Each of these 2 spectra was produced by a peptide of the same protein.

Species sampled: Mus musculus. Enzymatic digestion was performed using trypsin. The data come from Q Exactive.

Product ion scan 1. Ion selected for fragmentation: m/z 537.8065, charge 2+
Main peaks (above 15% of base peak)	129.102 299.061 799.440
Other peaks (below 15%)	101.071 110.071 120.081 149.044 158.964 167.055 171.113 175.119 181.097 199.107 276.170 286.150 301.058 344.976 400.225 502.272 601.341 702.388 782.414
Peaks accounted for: 175.119 y1, 502.272 y4, 601.341 y5, 702.388 y6, 799.440 y7, 400.225 y7^2, 276.170 b2, 286.150 y2-17, 782.414 y7-17, 101.071 immonium Q, 120.081 immonium F
Possible identities:
  FKPTVAQQR: 0.99

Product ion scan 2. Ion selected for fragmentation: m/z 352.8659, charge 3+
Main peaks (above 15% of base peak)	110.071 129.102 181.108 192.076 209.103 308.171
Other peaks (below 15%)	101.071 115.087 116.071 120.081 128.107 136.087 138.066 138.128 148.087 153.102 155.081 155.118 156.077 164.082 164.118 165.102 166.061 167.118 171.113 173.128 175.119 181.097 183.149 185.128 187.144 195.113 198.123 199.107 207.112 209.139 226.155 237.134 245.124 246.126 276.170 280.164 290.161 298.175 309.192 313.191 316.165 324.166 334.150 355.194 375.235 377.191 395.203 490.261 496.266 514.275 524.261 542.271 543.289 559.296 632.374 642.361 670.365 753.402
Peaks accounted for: 209.103 b2, 308.171 b3, 395.203 b4, 542.271 b5, 670.365 b6, 171.113 y2-18, 290.161 b3-18, 377.191 b4-18, 524.261 b5-18, 181.108 a2, 514.275 a5, 181.097 int PT-18, 199.107 int PT, 209.139 int HV-28, 226.155 int KP, 237.134 int HV, 276.170 int FK, 280.164 int PTV-18, 298.175 int PTV, 324.166 int HVS, 110.071 immonium H, 120.081 immonium F
Possible identities:
  AHVSFKPTVA: 0.98

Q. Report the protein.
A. Inter-alpha-trypsin inhibitor heavy chain H2 (Itih2, Q61703).

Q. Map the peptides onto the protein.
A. AHVSFKPTVA (247-256), FKPTVAQQR (251-259).

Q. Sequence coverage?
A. 13 of 946 residues covered (1%).